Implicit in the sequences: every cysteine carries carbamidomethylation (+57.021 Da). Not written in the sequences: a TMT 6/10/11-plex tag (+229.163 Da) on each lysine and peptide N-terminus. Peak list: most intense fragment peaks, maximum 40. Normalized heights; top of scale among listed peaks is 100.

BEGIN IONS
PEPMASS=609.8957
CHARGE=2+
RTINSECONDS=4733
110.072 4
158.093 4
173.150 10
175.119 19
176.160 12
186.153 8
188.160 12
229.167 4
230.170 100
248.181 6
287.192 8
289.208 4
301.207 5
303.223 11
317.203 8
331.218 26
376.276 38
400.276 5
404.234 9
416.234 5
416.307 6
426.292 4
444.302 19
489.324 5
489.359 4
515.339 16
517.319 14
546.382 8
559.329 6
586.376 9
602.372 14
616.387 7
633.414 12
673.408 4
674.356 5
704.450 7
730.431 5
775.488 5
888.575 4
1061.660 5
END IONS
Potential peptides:
* TLAASGIK | very strong
Error: +1.6 ppm | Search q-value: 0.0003 | Precursor neutral mass: 1217.777 Da | Order taken from the database: none
Interpreted peaks:
- 230.170: tag ion
- 303.223: a1
- 331.218: b1
- 376.276: y1
- 416.307: a2
- 426.292: b2-H2O
- 444.302: b2
- 489.359: y2
- 515.339: b3
- 546.382: y3
- 586.376: b4
- 616.387: y4-NH3
- 633.414: y4
- 673.408: b5
- 704.450: y5
- 730.431: b6
- 775.488: y6
- 888.575: y7

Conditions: Protease used: trypsin. Fragment spectra were generated by HCD and measured on Q Exactive HF.